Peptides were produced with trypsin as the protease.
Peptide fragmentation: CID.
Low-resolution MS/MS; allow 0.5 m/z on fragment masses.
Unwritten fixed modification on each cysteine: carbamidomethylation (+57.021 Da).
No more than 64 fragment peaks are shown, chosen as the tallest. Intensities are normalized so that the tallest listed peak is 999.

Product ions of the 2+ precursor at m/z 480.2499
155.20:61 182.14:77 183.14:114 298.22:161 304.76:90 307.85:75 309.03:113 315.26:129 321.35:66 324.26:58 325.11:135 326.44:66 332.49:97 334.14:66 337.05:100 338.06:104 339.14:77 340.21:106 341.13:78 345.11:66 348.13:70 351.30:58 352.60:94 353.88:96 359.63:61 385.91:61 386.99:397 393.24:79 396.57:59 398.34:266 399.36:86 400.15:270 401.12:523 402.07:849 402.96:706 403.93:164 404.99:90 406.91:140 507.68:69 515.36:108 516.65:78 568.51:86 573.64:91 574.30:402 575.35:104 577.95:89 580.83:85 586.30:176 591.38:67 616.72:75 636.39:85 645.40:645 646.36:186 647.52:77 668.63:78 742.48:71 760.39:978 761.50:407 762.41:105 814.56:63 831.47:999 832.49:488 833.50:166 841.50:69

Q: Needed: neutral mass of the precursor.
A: Result 958.485 Da; calc: (m/z − 1.00728) × 2.

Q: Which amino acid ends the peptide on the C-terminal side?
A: Residue: arginine (R).

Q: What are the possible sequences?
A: KADAEAQAR, probability 99%

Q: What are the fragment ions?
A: 182.14 = b2-H2O, 183.14 = b2-NH3, 298.22 = b3-NH3, 315.26 = b3, 515.36 = b5, 574.30 = y5, 575.35 = y5 isotope, 586.30 = b6, 645.40 = y6, 646.36 = y6 isotope, 742.48 = y7-H2O, 760.39 = y7, 761.50 = y7 isotope, 831.47 = y8, 832.49 = y8 isotope

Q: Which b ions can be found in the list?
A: b3, b5 and b6.

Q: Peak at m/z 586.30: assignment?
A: m/z 586.30: b6, the first 6 residues (KADAEA), charge 1+.

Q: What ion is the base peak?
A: m/z 831.47 is assigned as y8, that is, the last 8 residues (ADAEAQAR), charge 1+.

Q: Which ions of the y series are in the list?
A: y5, y6, y7 and y8.